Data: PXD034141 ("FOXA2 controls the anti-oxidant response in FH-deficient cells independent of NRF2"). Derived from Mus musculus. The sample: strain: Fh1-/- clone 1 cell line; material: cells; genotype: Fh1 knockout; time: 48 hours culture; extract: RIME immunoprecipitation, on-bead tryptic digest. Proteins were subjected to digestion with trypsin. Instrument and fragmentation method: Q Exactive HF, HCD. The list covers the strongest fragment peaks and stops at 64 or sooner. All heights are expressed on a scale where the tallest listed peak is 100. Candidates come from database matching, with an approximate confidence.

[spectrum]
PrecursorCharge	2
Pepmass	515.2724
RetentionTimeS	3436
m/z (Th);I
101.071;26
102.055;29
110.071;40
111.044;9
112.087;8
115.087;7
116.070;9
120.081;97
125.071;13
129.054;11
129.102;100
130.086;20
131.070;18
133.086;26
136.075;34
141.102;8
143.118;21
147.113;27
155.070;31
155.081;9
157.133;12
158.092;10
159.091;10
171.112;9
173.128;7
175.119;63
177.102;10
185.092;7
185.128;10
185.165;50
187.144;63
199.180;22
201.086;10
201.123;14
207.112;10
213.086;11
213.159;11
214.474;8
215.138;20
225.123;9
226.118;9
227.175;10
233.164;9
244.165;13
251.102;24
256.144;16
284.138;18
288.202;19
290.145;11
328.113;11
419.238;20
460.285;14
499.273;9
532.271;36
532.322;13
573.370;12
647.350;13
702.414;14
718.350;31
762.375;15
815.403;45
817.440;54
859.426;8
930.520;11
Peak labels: y1 +R 175.12 | y2 +D 290.15 | y4 +LE 532.27 | y5 +W 718.35 | y6 +P 815.40 | b2 +TI 215.14 | y1-NH3 158.09 | a2 187.14 | immonium E 102.06 | immonium R-NH3 112.09 | immonium W 159.09
Assignment: TIPWLEDR
ID confidence: likely
Close rivals: none found